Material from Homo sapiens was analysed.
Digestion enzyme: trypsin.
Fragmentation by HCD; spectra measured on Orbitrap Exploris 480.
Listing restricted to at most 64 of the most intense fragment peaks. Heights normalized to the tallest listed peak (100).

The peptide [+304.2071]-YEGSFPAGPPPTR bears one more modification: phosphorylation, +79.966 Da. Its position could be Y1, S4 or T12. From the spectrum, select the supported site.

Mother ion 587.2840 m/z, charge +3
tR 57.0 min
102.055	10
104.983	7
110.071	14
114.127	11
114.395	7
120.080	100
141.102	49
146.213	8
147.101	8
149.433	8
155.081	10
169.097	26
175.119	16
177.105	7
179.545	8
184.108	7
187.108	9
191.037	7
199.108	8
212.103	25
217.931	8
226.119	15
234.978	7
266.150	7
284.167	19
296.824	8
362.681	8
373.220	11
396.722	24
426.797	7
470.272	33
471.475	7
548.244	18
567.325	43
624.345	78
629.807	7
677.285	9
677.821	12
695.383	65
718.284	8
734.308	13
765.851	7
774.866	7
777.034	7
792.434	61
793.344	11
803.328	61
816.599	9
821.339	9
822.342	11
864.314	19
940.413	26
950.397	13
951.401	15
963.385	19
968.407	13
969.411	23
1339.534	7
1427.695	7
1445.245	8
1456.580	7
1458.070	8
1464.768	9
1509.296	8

The modification is located at Y1, i.e. [+304.2071]-Y[+79.9663]EGSFPAGPPPTR. It is Y1, and not S4, that fits b1 at 548.244, b2 at 677.285 and b3 at 734.308. It is Y1, and not T12, that fits y6 at 624.345, y7 at 695.383 and y8 at 792.434.

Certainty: 99%
What each peak is: immonium F 120.080 | y6 624.345 | y7 695.383 | b4-H2O 803.328 | y8 792.434 | internal-PA-CO 141.102 | y5 567.325 | y4 470.272 | internal-PA 169.097 | a5 940.413 | y8^2+ 396.722 | y5^2+ 284.167 | b1 548.244 | y1 175.119 | b5-H2O iso1 951.401 | internal-PAG 226.119 | b5-H2O 950.397 | b3 734.308 | b5 968.407 | y3 373.220 | a4 793.344 | internal-GP 155.081 | immonium E 102.055 | b2 677.285 | b4 821.339 | internal-PT 199.108